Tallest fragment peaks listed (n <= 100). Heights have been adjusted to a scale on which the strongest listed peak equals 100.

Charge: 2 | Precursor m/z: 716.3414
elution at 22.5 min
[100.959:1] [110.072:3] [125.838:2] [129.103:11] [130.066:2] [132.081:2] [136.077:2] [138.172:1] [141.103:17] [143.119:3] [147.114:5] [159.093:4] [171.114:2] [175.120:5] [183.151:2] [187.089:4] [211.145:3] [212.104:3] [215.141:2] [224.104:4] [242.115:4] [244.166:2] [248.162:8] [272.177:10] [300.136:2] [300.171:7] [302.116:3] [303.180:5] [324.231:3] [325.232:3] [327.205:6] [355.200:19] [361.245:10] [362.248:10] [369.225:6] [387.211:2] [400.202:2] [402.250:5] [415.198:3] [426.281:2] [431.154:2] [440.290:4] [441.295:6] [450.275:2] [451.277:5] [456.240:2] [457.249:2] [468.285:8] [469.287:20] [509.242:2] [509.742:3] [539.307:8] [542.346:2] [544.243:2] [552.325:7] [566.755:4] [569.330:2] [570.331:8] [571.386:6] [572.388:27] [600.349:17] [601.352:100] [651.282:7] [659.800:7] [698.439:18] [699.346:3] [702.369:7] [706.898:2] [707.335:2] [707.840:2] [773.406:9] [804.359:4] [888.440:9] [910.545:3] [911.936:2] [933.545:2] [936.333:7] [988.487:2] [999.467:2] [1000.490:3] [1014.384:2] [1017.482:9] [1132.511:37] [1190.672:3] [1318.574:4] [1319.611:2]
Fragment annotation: 175.120 = y1 | 303.180 = y2 | 402.250 = y3 | 539.307 = y4 | 702.369 = y5 | 773.406 = y6 | 387.211 = y6 2+ | 888.440 = y7 | 1017.482 = y8 | 509.242 = y8 2+ | 1132.511 = y9 | 566.755 = y9 2+ | 1318.574 = y10 | 659.800 = y10 2+ | 300.171 = b2 | 415.198 = b3 | 544.243 = b4 | 999.467 = y8-H2O | 651.282 = y10-NH3 2+ | 272.177 = a2 | 707.335 = precursor-H2O 2+ | 707.840 = precursor-NH3 2+ | 400.202 = int(YHV) | 110.072 = imm H | 136.077 = imm Y | 159.093 = imm W
Peptide matches: {"LWDEDAYHVQR": "confident"}
Chemical formula: C64H90N18O20
Theoretical neutral mass: 1430.6579 Da
Intensity explained: 28%
Cleavages seen: 10 of 10
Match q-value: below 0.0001
Protein match: DRTGG domain-containing protein (C3Y92_14175, A0A4P6HNG3)
Location: 50-60
Order taken from the database: none

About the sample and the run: Conditions of this sample: material: cells; genotype: wild type; treatment: electron donor: methanol; dose: 20 mM; medium: sulfate basal medium with cobalt and vitamin B12; time: mid-exponential phase. The digesting enzyme was trypsin. Data were collected with HCD fragmentation on Orbitrap Exploris 480.